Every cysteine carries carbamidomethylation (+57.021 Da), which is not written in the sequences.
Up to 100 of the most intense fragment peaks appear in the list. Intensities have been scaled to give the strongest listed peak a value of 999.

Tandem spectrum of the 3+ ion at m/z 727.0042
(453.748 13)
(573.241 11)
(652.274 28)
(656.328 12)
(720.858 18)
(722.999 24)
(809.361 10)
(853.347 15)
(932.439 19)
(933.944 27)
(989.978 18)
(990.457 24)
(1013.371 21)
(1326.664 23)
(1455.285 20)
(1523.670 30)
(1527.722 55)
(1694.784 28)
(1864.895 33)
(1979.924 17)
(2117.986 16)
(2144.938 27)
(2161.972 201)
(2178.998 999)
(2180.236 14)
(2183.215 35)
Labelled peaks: {"y5+": 652.27, "y7+ +NS": 853.35, "y8+ +C": 1013.37, "y12+": 1523.67, "y16++": 932.44, "b7+": 656.33, "b9++ +HI": 453.75, "b12+ +FLC": 1326.66, "b13++ +N": 720.86, "b14+ +S": 1527.72, "parent+": 2179.00}
Interpretation: SNNGLAVHIFLCNSSM(+15.99)ENR (0.90)
PTMs: oxidation on M16
Calculated mass: 2177.9946 Da
Explained intensity: 71%
Backbone bonds with an ion: 7 of 18
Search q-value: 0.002
Taxon: Mus musculus
Observed mass: 2177.991 Da

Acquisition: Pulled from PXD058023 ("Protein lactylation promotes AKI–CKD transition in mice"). Sampled organism(s): Mus musculus. Sample details: material: kidney. Proteolysis was carried out with trypsin. Recorded on timsTOF Pro. Note that fragments of known charge are reported as if singly charged.